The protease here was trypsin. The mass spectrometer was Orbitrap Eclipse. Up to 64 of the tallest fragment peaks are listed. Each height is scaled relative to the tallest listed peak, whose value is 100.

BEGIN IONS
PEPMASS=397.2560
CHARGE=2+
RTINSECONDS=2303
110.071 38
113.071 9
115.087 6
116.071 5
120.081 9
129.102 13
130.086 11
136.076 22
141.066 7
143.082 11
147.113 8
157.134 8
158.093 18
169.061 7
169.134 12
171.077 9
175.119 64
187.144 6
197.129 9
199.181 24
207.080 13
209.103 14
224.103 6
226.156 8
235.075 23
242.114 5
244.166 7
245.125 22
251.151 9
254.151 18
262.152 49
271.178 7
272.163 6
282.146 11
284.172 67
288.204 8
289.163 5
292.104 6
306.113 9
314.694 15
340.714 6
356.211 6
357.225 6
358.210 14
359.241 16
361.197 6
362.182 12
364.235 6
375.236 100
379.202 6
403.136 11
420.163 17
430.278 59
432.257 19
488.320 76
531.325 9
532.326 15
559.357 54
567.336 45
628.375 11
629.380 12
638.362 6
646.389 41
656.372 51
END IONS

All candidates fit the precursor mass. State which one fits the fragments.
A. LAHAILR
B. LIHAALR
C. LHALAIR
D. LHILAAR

Answer B: LIHAALR. Tally of matched b and y ions: 3 for A, 8 for B, 5 for C and 5 for D.

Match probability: 99%
Peaks accounted for:
175.12 y1
288.20 y2
359.24 y3
430.28 y4
567.34 y5
284.17 y5^2+
340.71 y6^2+
364.24 b3
158.09 y1-NH3
271.18 y2-NH3
199.18 a2
110.07 Imm-H
Probably co-isolated: M(+15.99)SALLSR (2+), giving b2 235.08, y2 262.15, b3 306.11, y3 375.24, y4 488.32, y5 559.36, y6 646.39